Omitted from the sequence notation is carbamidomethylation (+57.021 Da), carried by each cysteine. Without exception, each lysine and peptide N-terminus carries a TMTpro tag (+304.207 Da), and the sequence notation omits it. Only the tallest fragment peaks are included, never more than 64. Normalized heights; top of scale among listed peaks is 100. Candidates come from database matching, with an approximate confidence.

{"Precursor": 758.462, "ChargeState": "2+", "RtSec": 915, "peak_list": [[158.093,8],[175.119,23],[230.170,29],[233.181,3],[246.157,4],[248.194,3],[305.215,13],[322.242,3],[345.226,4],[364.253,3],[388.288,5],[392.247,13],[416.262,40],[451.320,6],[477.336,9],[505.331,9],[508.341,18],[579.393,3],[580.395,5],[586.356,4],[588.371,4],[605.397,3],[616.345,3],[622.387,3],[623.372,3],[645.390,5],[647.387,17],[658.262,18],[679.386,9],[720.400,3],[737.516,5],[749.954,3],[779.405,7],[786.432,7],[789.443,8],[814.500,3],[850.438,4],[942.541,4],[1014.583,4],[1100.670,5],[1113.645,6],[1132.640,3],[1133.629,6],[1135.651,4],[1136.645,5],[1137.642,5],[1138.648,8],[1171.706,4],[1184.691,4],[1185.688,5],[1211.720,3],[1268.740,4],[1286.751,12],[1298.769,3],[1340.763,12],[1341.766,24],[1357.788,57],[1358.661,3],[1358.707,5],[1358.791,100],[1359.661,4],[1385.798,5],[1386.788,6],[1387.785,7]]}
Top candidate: KYAEAVAR (0.99)
PTMs: only the fixed ones | Formula: C56[13C]14H116N14[15N]4O18 | Monoisotopic mass: 1514.9066 Da | Intensity explained: 20% | Protein's organism: Rattus norvegicus | Observed mass: 1514.909 Da | Residues the ladder does not order: A3-E4
Peak annotations:
416.262,y4
175.119,y1
305.215,tag ion
158.093,y1-17
779.405,y7
737.516,b1
1100.670,b4
345.226,y3
1171.706,b5
246.157,y2
586.356,b5(2+)
749.954,p-17(2+)
616.345,y6

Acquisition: Sample from Rattus norvegicus. Experimental condition: material: whole brain. Proteins were subjected to digestion with trypsin. Spectra were recorded on Orbitrap Fusion using HCD fragmentation.